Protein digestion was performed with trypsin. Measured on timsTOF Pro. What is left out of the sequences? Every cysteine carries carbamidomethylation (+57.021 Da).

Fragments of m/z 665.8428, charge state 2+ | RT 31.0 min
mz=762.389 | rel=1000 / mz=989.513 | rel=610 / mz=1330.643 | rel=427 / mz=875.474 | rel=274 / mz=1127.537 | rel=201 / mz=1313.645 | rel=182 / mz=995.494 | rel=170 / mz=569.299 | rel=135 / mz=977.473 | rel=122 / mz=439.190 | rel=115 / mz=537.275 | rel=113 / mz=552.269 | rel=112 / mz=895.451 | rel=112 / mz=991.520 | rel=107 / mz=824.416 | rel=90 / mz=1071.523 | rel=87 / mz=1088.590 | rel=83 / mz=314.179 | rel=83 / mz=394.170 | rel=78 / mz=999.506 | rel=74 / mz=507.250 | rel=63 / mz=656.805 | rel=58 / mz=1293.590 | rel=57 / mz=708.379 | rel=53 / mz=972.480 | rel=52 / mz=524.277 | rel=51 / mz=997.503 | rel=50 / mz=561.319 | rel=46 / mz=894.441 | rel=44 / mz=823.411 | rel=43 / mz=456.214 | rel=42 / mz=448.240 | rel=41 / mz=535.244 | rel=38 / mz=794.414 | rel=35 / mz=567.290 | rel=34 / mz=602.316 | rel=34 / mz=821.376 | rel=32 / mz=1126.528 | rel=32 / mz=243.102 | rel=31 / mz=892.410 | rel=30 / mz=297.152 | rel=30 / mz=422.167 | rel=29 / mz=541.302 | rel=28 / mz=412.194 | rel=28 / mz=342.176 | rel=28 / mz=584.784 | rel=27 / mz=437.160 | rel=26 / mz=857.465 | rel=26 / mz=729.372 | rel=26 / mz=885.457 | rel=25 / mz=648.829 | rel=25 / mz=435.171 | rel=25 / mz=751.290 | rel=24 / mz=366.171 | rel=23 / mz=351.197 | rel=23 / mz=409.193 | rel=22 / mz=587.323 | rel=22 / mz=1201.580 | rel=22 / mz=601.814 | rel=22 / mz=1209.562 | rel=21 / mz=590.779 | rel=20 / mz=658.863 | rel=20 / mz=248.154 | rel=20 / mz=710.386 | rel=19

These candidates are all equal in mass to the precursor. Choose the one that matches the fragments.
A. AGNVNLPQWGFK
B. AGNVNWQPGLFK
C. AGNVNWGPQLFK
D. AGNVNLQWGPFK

A.

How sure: near certain, 99%
Peak identities: 314.18 is a4; 342.18 is b4; 351.20 is y3; 412.19 is internal PQW; 439.19 is b5-17; 456.21 is b5; 537.28 is y4; 541.30 is a6; 552.27 is b6-17; 569.30 is b6; 601.81 is y10^2; 762.39 is y6; 794.41 is b8; 875.47 is y7; 972.48 is y8-17; 989.51 is y8; 1088.59 is y9
Probable co-eluting peptide: MAMTADFLAETK (2+), giving 435.17 is b4; 448.24 is y4; 561.32 is y5; 823.41 is y7; 995.49 is y9